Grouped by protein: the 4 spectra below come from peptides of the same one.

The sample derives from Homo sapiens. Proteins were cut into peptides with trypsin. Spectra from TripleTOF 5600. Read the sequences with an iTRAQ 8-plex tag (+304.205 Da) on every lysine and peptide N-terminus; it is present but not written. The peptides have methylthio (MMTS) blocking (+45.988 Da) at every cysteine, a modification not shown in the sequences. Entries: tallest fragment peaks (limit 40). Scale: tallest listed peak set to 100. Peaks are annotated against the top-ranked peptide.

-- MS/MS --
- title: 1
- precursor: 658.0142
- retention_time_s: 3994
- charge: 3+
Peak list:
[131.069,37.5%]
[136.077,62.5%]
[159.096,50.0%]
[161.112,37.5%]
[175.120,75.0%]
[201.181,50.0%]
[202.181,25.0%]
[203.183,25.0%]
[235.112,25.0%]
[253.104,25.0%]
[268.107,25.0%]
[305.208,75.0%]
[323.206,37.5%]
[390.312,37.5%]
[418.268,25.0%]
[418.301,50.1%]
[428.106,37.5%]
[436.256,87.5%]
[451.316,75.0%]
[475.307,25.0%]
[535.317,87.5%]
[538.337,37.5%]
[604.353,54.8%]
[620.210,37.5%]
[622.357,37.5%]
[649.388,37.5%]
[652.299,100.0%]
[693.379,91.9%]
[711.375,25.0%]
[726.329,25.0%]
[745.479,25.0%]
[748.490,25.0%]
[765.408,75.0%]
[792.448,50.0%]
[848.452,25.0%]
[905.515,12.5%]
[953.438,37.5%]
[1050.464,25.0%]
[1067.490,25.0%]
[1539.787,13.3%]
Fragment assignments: [(175.120, "y1"), (652.299, "y5"), (953.438, "y8"), (1067.490, "y9"), (436.256, "b1"), (535.317, "b2"), (622.357, "b3"), (693.379, "b4"), (792.448, "b5"), (1050.464, "y9-NH3"), (604.353, "b3-H2O"), (305.208, "tag ion")]
What it could be: {"MVSAVLNGMLDQSFR": "99%"}

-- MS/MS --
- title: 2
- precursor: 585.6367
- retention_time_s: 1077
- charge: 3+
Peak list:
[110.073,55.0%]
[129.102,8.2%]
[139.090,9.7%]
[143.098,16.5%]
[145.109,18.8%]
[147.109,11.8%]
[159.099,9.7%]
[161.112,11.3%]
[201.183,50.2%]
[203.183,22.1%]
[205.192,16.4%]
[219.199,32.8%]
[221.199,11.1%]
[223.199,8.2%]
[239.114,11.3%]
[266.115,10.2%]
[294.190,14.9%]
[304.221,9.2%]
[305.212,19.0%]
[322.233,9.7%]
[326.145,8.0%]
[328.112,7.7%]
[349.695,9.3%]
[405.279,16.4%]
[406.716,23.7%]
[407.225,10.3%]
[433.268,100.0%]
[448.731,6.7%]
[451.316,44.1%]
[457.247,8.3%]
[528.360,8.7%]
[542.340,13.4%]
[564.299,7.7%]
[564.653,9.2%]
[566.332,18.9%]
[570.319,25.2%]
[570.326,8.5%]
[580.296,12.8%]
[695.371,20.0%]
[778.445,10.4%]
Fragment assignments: [(451.316, "y1"), (433.268, "b1"), (570.326, "b2"), (349.695, "b3++"), (406.716, "b4++"), (448.731, "b5-NH3++"), (564.299, "prec-CH4SO+++"), (305.212, "tag ion")]
What it could be: {"QHQNTM(+15.99)EDK": "99%"}

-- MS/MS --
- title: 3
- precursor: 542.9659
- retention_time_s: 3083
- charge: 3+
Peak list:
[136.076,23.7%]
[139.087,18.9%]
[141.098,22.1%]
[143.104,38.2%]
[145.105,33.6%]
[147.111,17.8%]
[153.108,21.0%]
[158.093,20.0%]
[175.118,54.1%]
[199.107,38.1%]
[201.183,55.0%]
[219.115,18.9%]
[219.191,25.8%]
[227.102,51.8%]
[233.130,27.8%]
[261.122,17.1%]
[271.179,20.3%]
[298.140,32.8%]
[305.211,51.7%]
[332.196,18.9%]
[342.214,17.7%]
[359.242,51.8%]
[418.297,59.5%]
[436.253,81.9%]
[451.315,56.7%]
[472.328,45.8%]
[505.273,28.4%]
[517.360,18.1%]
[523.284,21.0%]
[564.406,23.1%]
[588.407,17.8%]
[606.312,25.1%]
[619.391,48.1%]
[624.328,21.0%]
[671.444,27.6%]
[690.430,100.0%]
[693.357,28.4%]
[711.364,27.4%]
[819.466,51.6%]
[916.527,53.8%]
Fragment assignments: [(175.118, "y1"), (359.242, "y3"), (472.328, "y4"), (619.391, "y5"), (690.430, "y6"), (819.466, "y7"), (916.527, "y8"), (436.253, "b1"), (523.284, "b2"), (624.328, "b3"), (711.364, "b4"), (158.093, "y1-NH3"), (271.179, "y2-NH3"), (342.214, "y3-NH3"), (505.273, "b2-H2O"), (606.312, "b3-H2O"), (693.357, "b4-H2O"), (199.107, "internal PE-CO"), (227.102, "internal PE"), (298.140, "internal PEA"), (332.196, "internal AFL"), (305.211, "tag ion")]
What it could be: {"MSTSPEAFLALR": "99%"}

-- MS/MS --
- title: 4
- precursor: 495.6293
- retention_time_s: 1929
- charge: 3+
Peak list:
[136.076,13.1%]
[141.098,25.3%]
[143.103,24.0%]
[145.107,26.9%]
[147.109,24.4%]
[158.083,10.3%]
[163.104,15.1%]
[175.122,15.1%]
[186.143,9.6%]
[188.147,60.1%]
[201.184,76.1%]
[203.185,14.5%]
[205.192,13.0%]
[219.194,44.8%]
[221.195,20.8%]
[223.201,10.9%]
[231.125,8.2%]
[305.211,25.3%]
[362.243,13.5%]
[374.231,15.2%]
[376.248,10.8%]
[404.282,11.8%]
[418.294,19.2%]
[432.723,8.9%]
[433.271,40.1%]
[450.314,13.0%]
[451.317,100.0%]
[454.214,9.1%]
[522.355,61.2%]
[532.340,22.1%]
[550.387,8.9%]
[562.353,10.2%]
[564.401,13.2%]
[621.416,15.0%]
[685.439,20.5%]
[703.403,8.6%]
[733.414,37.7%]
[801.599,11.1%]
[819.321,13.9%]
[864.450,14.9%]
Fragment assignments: [(451.317, "y1"), (522.355, "y2"), (433.271, "b1"), (532.340, "b2"), (733.414, "b4"), (864.450, "b5"), (305.211, "tag ion")]
What it could be: {"QVSNMVAK": "99%"}

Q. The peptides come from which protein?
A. DNA-dependent protein kinase catalytic subunit (PRKDC, P78527).